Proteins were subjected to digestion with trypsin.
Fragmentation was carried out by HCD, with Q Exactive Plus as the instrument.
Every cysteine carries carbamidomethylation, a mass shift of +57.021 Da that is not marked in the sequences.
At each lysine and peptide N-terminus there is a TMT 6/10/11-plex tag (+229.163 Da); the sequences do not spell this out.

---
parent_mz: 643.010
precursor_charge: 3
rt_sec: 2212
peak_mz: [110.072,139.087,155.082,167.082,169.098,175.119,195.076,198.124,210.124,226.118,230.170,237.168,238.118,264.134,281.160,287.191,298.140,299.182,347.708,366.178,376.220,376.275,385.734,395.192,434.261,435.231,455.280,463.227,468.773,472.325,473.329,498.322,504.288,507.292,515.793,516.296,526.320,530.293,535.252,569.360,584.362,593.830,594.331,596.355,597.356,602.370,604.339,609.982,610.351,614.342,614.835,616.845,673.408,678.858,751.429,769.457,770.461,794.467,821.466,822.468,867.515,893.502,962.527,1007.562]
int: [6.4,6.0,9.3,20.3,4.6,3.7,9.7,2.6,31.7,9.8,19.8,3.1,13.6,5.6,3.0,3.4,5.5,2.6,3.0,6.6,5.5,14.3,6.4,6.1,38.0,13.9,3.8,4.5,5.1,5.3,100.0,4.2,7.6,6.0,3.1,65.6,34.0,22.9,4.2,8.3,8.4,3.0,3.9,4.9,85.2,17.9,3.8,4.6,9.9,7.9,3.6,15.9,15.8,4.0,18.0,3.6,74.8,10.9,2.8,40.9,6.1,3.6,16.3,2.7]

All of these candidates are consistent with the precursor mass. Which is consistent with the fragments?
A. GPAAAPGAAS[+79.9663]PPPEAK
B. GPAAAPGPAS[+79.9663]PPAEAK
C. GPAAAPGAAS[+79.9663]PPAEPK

It's C: GPAAAPGAAS[+79.9663]PPAEPK.

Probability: 99%
Fragment annotation: {"PG internal": 155.082, "PA internal": 169.098, "APG internal": 226.118, "tag ion": 230.170, "y2^2": 237.168, "b1": 287.191, "PAE internal": 298.140, "y1": 376.275, "y5^2": 385.734, "PPAE internal": 395.192, "y6^2": 434.261, "b3": 455.280, "y7-H3PO4^2": 468.773, "y2": 473.329, "a4": 498.322, "y8-H3PO4^2": 504.288, "b4": 526.320, "a5": 569.360, "y3-H2O": 584.362, "b5": 597.356, "y3": 602.370, "prec-H3PO4^3": 610.351, "y11-H3PO4^2": 616.845, "y4": 673.408, "b7": 751.429, "y5": 770.461, "a8": 794.467, "b8": 822.468, "y6": 867.515, "b9": 893.502, "b10-H3PO4": 962.527}